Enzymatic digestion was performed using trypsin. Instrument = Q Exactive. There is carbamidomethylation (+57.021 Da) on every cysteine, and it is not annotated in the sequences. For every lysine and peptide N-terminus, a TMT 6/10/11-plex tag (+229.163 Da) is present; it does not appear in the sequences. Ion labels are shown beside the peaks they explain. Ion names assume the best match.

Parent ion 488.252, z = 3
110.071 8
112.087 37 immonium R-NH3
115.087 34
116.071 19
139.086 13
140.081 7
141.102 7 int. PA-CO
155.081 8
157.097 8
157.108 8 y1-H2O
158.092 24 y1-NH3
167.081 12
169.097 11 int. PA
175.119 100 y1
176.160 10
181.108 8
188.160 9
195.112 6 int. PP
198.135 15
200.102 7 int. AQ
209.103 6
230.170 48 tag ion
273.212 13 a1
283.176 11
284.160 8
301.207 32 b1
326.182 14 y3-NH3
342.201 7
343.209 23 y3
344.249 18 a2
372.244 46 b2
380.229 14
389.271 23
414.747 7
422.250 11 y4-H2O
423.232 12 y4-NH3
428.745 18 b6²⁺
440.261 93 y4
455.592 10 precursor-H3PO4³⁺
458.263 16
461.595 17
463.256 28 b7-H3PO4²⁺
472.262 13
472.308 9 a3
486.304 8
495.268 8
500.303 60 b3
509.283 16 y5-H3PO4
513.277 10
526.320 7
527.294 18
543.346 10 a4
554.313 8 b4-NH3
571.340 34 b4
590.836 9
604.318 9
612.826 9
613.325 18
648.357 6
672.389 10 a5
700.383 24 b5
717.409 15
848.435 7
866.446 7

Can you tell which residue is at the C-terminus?
R = arginine.

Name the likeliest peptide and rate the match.
AAQAERS[Phospho]PPAR
How sure: high

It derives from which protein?
Zinc finger protein 445 (ZNF445, P59923), residues 921 to 931.

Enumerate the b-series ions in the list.
b1, b2, b3, b4, b5 and b6.

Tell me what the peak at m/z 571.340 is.
The signal at m/z 571.340 corresponds to b4, namely the first 4 residues (AAQA), charge 1+.